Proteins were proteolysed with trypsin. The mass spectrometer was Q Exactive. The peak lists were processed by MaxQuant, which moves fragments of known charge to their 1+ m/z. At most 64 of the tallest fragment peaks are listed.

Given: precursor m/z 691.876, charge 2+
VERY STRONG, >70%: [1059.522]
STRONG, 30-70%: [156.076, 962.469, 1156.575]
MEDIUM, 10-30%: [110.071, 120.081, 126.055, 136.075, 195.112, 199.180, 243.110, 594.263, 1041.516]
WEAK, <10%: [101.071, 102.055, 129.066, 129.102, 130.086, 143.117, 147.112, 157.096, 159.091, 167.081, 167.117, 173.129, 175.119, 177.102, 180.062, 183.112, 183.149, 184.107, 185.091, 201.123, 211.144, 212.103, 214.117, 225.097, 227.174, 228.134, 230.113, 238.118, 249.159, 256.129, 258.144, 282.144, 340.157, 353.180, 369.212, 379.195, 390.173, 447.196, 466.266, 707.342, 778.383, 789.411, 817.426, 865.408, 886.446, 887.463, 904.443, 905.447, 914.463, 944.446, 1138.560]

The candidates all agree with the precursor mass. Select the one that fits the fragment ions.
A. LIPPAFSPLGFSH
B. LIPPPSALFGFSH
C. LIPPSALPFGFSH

LIPPPSALFGFSH, option B. How many b and y ions does each candidate match? 8 for A, 12 for B and 9 for C.

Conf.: 99%
Peak annotations: 1059.522 [y10] | 1156.575 [y11] | 156.076 [y1] | 962.469 [y9] | 110.071 [Imm-H] | 120.081 [Imm-F] | 199.180 [a2] | 243.110 [y2] | 1041.516 [y10-18] | 195.112 [int. PP] | 594.263 [y5] | 447.196 [y4] | 227.174 [b2] | 167.117 [int. PP-28] | 225.097 [y2-18] | 865.408 [y8] | 1138.560 [y11-18] | 157.096 [int. PS-28] | 185.091 [int. PS] | 778.383 [y7] | 183.149 [int. IP-28] | 256.129 [int. PSA] | 238.118 [int. PSA-18] | 707.342 [y6] | 369.212 [int. PSAL] | 353.180 [int. PPSA] | 466.266 [int. PPSAL] | 167.081 [int. PS-18] | 282.144 [int. PPS] | 390.173 [y3] | 211.144 [int. IP] | 379.195 [int. PPPS]